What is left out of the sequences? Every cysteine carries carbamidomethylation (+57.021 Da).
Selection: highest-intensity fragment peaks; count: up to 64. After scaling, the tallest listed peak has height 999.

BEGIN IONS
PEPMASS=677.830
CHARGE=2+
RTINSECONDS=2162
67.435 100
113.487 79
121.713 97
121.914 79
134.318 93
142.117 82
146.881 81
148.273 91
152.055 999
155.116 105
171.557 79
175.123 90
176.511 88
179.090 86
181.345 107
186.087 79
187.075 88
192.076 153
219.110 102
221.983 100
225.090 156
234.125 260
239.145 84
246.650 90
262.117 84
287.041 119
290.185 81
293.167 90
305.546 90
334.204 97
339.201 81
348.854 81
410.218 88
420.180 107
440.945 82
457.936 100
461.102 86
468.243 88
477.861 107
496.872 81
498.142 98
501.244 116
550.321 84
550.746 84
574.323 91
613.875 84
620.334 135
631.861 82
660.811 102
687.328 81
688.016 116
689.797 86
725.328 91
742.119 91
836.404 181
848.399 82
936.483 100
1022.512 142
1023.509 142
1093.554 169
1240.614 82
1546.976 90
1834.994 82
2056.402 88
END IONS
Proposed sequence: NFASVTDTKSER 99%
PTMs: none; Theoretical neutral mass: 1353.6525 Da; Neutral mass: 1353.645 Da; Order not fixed by the main ion series: T6-D7, T8-R12
Interpreted peaks:
- a2, 234.125
- b2, 262.117
- b4, 420.180
- y8^2+, 468.243
- b5-H2O, 501.244
- y5, 620.334
- y7, 836.404
- y9, 1022.512
- y9 iso1, 1023.509
- y10, 1093.554
- y11, 1240.614

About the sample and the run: The material is from Chlamydomonas reinhardtii. Recorded for this sample: strain: CC-503 cw92 mt+; material: cells; extract: nuclear proteins; medium: TAP medium; time: 24 h. Proteolysis was carried out with trypsin. MS used: maXis.